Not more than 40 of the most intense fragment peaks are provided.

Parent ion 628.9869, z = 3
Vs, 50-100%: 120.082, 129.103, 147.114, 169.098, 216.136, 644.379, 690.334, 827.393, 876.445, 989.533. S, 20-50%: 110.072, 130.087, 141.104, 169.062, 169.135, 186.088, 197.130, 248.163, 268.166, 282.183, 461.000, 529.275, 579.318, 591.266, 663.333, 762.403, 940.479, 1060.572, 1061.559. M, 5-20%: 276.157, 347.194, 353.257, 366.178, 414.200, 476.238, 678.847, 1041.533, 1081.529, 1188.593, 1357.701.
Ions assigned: 110.072 [Imm-H] | 120.082 [Imm-F] | 129.103 [y(1)-H2O] | 130.087 [y(1)-NH3] | 141.104 [PA-CO internal] | 147.114 [y(1)] | 169.062 [b(2)-NH3] | 169.098 [PA internal] | 186.088 [b(2)] | 216.136 [SK internal] | 276.157 [y(2)] | 347.194 [y(3)] | 414.200 [y(7) 2+] | 476.238 [y(4)] | 529.275 [b(5)] | 591.266 [y(5)] | 678.847 [y(12) 2+] | 690.334 [y(6)] | 827.393 [y(7)] | 940.479 [y(8)] | 1041.533 [y(9)] | 1188.593 [y(10)]
Suggested sequence: ANSKQPAFTIHVDEAEK
Estimated confidence: 0.99
Formula: C82H129N23O28 | Precursor mass error: +0.6 ppm | Matched intensity: 58% | Bonds covered: 12 of 16 | Protein: Cyclin-A2 (CCNA2, P20248) | Species: Homo sapiens | Order taken from the database: A1-N2, S3-Q5, P6-A7

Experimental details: Species of origin: Homo sapiens. Enzymatic digestion was performed using trypsin. Fragment ions were generated by HCD.